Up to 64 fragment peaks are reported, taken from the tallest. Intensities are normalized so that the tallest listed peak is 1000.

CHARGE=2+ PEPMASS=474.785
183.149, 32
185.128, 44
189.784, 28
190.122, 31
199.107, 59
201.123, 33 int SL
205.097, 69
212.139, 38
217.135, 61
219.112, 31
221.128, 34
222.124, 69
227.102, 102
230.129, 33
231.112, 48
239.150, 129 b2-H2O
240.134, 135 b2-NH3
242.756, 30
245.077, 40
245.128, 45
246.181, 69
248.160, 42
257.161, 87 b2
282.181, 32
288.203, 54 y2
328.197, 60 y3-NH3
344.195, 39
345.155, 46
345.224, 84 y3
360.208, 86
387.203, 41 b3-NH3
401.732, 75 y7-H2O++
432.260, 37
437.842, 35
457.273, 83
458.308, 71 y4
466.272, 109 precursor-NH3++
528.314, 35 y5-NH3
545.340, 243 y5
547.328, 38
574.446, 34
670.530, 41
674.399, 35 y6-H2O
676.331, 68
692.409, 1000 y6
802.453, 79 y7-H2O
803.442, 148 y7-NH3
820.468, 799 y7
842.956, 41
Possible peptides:
1. KQFSLGIR, confident
PTMs: none; Molecular formula: C43H73N13O11; Theoretical neutral mass: 947.5553 Da; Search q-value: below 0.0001; Protein match: Cell shape-determining protein MreB (mreB-1, Q8KEY5); Location: 94-101; Observed mass: 947.555 Da; Order not shown by the fragments: I7-R8

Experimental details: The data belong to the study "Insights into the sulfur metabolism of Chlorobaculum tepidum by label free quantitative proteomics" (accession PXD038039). This sample is of Chlorobaculum tepidum TLS origin. Conditions of this sample: material: whole cell lysate; time: 20 hours post incubation. Digestion protease: trypsin. Method used for fragmentation: HCD.